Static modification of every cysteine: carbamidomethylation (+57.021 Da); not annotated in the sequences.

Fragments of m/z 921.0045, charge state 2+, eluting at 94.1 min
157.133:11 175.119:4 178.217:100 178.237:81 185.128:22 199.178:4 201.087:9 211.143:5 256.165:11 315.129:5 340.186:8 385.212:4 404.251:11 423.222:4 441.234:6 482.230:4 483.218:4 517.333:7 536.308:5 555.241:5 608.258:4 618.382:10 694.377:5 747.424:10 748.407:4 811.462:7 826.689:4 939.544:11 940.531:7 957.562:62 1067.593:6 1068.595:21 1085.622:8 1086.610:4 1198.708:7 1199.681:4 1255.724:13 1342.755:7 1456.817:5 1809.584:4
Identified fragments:
m/z 957.562: y9
m/z 185.128: b2
m/z 1068.595: y10-NH3
m/z 1255.724: y12
m/z 939.544: y9-H2O
m/z 404.251: y4
m/z 157.133: a2
m/z 256.165: b3
m/z 747.424: y7
m/z 618.382: y6
m/z 201.087: internal-AE
m/z 340.186: internal-PIE
m/z 1085.622: y10
m/z 517.333: y5
m/z 1198.708: y11
m/z 1342.755: y13
m/z 940.531: y9-NH3
m/z 441.234: internal-PIET
m/z 315.129: internal-AEN
m/z 211.143: internal-PI
m/z 482.230: b5-NH3
m/z 385.212: b4
Match: ALAENSGLQPIETLSAVK
Posterior probability: 0.99
Elemental formula: C80H137N21O28
Monoisotopic mass: 1839.9942 Da
Precursor error: +0.1 ppm
Backbone bonds with an ion: 12 of 17

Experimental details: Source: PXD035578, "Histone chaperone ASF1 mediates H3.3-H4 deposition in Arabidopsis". The sample was prepared from Arabidopsis thaliana. Experimental condition: strain: Col-0; method: IP-MS, 140 min gradient, Orbitrap. Enzyme used for proteolysis: trypsin. The technique used to fragment the peptides was HCD.